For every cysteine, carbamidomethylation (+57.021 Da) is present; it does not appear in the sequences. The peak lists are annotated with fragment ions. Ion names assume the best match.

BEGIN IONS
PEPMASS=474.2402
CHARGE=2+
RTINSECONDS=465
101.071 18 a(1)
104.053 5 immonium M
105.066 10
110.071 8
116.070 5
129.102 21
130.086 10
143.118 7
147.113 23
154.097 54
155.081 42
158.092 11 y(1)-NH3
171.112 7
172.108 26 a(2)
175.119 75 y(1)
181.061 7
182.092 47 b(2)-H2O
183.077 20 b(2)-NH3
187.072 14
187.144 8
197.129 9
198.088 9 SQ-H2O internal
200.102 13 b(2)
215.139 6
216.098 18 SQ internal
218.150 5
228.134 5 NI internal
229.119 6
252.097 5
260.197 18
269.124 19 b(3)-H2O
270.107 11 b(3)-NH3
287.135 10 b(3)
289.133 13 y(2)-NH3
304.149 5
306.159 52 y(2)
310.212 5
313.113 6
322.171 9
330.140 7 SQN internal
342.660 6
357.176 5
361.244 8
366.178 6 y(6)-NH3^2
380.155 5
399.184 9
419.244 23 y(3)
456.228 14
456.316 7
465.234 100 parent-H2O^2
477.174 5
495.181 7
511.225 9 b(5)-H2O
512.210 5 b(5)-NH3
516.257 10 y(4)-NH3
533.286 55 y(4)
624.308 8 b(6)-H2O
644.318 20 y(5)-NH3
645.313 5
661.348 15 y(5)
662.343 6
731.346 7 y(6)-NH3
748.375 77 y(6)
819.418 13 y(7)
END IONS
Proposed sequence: QASQNIMR
Match confidence: 99%
Modified residues: none | Molecular formula: C37H66N14O13S | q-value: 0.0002 | Measured neutral mass: 946.466 Da | Order taken from the database: none

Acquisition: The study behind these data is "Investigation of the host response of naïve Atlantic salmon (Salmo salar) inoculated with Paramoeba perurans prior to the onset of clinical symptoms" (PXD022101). Organism(s): Salmo salar. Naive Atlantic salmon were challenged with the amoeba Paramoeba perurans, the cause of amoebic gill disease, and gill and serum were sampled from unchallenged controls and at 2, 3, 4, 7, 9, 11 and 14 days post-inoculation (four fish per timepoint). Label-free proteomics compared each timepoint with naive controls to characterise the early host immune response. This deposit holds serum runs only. Experimental condition: material: blood serum. Digestion: trypsin. The spectra come from Q Exactive, and fragmentation was by HCD.